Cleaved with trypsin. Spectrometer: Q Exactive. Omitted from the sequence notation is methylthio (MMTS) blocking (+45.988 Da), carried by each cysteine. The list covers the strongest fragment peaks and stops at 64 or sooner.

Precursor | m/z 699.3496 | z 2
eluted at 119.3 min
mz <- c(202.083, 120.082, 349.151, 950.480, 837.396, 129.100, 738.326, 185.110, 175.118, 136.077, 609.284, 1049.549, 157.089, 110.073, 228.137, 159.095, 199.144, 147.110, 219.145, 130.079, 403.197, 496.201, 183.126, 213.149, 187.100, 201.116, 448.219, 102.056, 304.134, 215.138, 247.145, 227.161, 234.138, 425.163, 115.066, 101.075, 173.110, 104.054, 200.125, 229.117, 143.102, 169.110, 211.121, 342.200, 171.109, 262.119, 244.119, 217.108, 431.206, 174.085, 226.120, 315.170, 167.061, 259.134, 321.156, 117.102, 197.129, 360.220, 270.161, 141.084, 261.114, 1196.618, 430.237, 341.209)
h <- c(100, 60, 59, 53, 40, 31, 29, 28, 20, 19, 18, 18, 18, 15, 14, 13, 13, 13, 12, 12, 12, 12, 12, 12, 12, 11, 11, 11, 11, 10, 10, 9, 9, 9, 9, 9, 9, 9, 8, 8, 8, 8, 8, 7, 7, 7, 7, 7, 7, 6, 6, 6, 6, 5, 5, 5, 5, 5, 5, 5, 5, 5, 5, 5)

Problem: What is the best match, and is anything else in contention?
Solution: SNFVLVEIACTR
Posterior probability: 99%
Not ruled out: -

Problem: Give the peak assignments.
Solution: 175.118 y1, 425.163 y3, 496.201 y4, 609.284 y5, 738.326 y6, 837.396 y7, 950.480 y8, 1049.549 y9, 1196.618 y10, 202.083 b2, 349.151 b3, 448.219 b4, 174.085 a2, 321.156 a3, 229.117 internal VE, 247.145 internal FV, 262.119 internal NF, 342.200 internal LVE, 102.056 E immonium, 120.082 F immonium

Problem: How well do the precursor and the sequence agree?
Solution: The calculated m/z equals 699.3494; accordingly, the error equals +0.3 ppm.

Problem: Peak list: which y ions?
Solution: y1, y3, y4, y5, y6, y7, y8, y9 and y10.